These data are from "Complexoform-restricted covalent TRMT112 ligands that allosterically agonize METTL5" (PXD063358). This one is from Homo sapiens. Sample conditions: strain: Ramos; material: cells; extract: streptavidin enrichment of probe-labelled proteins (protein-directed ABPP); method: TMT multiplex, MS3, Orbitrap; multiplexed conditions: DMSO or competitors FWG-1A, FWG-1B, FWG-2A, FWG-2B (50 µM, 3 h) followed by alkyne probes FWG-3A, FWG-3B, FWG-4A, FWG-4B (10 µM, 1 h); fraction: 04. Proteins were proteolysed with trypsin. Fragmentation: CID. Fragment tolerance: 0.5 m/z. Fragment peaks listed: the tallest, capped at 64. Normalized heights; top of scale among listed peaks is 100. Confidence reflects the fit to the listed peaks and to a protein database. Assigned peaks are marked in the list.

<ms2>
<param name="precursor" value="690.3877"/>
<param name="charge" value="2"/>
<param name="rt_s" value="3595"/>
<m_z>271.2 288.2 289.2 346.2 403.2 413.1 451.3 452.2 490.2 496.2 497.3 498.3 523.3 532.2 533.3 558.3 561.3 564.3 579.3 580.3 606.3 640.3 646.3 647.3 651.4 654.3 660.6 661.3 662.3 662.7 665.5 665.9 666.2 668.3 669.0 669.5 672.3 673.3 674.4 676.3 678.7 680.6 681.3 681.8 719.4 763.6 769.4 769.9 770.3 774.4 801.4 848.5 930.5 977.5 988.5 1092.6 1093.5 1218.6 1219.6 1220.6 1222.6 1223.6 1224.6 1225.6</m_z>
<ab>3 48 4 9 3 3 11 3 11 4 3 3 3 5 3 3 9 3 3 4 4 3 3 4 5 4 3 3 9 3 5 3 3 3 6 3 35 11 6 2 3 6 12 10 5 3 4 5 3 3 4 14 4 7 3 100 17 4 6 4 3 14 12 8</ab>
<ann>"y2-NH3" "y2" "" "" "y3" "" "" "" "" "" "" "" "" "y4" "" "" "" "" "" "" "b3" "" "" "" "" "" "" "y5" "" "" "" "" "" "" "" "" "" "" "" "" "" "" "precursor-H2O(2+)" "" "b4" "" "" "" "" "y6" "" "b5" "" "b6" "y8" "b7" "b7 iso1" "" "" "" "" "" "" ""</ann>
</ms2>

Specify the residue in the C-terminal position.
Arginine [R].

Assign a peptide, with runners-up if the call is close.
(tmtpro)-STLLEEDIR [99%]

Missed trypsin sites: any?
The peptide contains none.

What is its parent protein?
Spermatogenesis-associated protein 2 (SPATA2, Q9UM82), residues 124 to 132.